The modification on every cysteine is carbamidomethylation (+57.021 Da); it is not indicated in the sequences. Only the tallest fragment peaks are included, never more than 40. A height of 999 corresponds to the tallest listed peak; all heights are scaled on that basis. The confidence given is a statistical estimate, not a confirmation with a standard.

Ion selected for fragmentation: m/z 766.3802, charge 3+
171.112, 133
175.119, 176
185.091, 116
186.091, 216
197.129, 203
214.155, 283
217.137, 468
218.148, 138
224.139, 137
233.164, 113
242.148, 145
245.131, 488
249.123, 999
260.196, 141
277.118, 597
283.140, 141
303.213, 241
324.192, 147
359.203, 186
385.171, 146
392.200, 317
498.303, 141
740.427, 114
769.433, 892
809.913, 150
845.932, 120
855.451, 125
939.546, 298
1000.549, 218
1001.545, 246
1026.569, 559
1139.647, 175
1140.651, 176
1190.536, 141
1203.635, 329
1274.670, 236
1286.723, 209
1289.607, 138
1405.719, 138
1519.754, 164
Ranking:
1. FEETTAVNMAGYKDLETHLK - 90%
Monoisotopic mass: 2296.1045 Da
Precursor error: +6.2 ppm
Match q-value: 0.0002
Fragment assignments: 249.123 a2; 260.196 y2; 277.118 b2; 498.303 y4; 740.427 y6; 809.913 y14++; 855.451 y7; 1203.635 y10; 1274.670 y11; 1405.719 y12; 1519.754 y13
Likely also present: MIFISGIPNAKPSR (2+), giving 175.119 y1; 245.131 b2; 359.203 y3; 392.200 b3; 769.433 y7; 1026.569 y10; 1139.647 y11; 1286.723 y12

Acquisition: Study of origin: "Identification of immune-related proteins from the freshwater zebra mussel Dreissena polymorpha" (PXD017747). Source species: Dreissena polymorpha. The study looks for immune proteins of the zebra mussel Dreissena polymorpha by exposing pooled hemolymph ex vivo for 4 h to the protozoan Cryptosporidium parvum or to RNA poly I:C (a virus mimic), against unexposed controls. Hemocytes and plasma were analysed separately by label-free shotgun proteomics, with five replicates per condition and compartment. Protein cleavage by trypsin. Which instrument? Q Exactive HF.